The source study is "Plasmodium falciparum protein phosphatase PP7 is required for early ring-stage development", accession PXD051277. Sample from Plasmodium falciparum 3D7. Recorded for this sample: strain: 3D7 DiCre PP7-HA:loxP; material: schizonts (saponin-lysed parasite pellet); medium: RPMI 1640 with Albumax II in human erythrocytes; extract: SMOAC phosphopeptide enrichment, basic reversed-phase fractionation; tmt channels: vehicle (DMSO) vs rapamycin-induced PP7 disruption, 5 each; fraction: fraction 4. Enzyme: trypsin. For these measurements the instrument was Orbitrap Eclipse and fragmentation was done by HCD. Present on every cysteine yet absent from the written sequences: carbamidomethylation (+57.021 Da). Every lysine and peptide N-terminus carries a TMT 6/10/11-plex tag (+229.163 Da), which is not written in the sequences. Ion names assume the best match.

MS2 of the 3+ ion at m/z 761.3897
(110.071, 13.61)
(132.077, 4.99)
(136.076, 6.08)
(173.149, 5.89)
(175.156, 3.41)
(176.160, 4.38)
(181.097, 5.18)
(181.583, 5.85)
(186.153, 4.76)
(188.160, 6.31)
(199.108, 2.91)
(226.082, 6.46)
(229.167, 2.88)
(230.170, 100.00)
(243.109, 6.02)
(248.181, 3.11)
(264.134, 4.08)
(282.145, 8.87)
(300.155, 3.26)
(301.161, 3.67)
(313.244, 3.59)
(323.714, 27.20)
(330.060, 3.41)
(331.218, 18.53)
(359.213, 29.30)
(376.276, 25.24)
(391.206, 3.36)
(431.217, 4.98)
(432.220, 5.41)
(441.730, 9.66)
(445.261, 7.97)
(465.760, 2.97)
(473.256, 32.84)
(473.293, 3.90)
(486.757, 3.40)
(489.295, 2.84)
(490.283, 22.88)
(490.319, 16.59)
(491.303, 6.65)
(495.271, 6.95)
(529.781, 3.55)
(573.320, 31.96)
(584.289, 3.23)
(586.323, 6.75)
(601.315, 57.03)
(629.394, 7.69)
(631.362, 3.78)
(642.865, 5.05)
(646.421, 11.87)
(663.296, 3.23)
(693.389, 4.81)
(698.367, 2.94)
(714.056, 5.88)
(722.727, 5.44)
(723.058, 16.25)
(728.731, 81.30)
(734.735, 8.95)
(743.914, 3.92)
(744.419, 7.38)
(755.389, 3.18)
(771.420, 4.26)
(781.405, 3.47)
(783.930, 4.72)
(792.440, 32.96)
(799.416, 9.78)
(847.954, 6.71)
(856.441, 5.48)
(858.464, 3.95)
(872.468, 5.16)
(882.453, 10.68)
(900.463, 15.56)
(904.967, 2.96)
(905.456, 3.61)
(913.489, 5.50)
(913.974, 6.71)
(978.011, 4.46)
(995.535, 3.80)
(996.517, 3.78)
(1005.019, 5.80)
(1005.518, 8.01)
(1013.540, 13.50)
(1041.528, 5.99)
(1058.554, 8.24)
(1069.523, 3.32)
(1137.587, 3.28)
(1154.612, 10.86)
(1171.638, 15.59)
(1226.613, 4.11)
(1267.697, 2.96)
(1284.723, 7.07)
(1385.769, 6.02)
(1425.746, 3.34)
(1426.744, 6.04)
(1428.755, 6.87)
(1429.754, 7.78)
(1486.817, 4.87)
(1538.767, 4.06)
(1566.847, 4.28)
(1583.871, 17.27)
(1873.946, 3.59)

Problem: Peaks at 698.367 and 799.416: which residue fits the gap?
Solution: Difference 101.049, in line with threonine (T) (residue mass 101.048).

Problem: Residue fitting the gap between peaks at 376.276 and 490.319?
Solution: They sit 114.043 apart, and that matches asparagine (N) (residue mass 114.043).

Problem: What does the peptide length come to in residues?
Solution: It contains 15 residues.

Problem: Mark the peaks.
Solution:
376.276: y1
490.319: y2
646.421: y3
323.714: y3^2+
495.271: y6^2+
905.456: y13^2+
359.213: b1
473.256: b2
601.315: b3
698.367: b4
799.416: b5
900.463: b6
1013.540: b7
473.293: y2-NH3
629.394: y3-NH3
744.419: y4-NH3
858.464: y5-NH3
486.757: y6-NH3^2+
1058.554: y7-H3PO4
529.781: y7-H3PO4^2+
1171.638: y8-H3PO4
586.323: y8-H3PO4^2+
1284.723: y9-H3PO4
642.865: y9-H3PO4^2+
1385.769: y10-H3PO4
693.389: y10-H3PO4^2+
1486.817: y11-H3PO4
743.914: y11-H3PO4^2+
1583.871: y12-H3PO4
792.440: y12-H3PO4^2+
913.489: y14-H3PO4^2+
584.289: b3-NH3
781.405: b5-H2O
882.453: b6-H2O
995.535: b7-H2O
996.517: b7-NH3
1538.767: b12-H3PO4
904.967: b14-H3PO4^2+
331.218: a1
445.261: a2
573.320: a3
771.420: a5
872.468: a6
728.731: parent-H3PO4^3+
755.389: parent-H2O^3+
181.097: PT-H2O internal
199.108: PT internal
243.109: NQ internal
282.145: PTT-H2O internal
300.155: PTT internal
230.170: tag ion

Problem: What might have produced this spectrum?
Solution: ENQPTTLLS(+79.97)NNDRNK
How sure: very strong, 99%
Close rivals: nothing close

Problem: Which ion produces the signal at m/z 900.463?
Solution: The ion b6 accounts for m/z 900.463: the first 6 residues (ENQPTT), charge 1+.

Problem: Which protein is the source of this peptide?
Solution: RNA-binding protein, putative (PF3D7_0416000, Q8I1S7), residues 92 to 106.